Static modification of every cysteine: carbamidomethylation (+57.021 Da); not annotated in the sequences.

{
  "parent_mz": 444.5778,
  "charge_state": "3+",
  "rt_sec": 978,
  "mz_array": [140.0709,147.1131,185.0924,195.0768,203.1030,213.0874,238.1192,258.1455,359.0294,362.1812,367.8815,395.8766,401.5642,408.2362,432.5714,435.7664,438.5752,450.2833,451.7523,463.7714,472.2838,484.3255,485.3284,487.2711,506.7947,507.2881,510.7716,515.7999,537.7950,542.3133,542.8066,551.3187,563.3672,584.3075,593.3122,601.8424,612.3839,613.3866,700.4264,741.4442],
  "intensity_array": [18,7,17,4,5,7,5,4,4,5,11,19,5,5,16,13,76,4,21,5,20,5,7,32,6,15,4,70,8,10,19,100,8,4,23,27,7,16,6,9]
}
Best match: ETASSRHLRFK
Probability correct: 0.99
Not ruled out: n/a
PTMs: none
Calculated monoisotopic mass: 1330.7106 Da
Error: +0.7 ppm
Bonds covered: 8 of 10
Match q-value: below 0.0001
From protein: Leucine zipper protein 1 (LUZP1, Q86V48)
Position in protein: 9-19
Measured neutral mass: 1330.712 Da
Stretches of unproven order: S5-R6, R9-F10
Annotation:
mz,ion
551.3187,y9^2
438.5752,parent-18^3
515.7999,y8^2
601.8424,y10^2
593.3122,b10^2
472.2838,y7^2
542.8066,y9-17^2
507.2881,y8-17^2
367.8815,y9^3
542.3133,y9-18^2
563.3672,y4
147.1131,y1
213.0874,b2-18
700.4264,y5
506.7947,y8-18^2
463.7714,y7-17^2
203.1030,a2
401.5642,y10^3
450.2833,y3
510.7716,b9-18^2
584.3075,b10-18^2

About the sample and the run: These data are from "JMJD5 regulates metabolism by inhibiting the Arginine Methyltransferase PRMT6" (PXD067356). The study's record names Homo sapiens and Mus musculus. The sample: genotype: JMJD5 wild type. Proteolysis: trypsin. Spectra were recorded on Orbitrap Fusion Lumos using HCD fragmentation.